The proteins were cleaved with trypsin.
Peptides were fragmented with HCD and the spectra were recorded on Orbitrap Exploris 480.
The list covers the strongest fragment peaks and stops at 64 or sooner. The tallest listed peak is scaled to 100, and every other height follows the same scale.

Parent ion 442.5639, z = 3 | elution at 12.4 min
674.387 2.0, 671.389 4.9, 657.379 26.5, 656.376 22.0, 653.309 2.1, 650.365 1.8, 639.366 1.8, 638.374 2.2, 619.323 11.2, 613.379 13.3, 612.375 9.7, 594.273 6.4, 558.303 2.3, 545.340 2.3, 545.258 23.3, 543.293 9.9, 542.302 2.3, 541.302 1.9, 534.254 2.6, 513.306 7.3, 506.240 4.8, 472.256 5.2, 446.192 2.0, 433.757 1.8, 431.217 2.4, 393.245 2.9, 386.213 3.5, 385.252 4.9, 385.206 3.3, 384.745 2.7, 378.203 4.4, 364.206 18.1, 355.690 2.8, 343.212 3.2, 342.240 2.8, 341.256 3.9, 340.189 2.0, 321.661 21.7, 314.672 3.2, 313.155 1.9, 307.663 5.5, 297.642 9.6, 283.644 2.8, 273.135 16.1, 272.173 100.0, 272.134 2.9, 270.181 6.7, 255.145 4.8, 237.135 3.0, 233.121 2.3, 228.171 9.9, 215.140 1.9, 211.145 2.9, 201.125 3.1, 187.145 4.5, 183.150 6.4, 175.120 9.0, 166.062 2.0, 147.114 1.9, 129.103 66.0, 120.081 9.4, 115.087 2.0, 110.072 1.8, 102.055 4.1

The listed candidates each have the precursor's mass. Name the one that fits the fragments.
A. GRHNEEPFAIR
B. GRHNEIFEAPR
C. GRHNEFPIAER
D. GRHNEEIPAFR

Choice B (GRHNEIFEAPR).

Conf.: high
Marked peaks: 175.120 (y(1)); 272.173 (y(2)); 343.212 (y(3)); 472.256 (y(4)); 619.323 (y(5)); 233.121 (b(4)^2); 594.273 (b(5)); 297.642 (b(5)^2); 255.145 (y(2)-NH3); 102.055 (imm. E); 110.072 (imm. H); 120.081 (imm. F)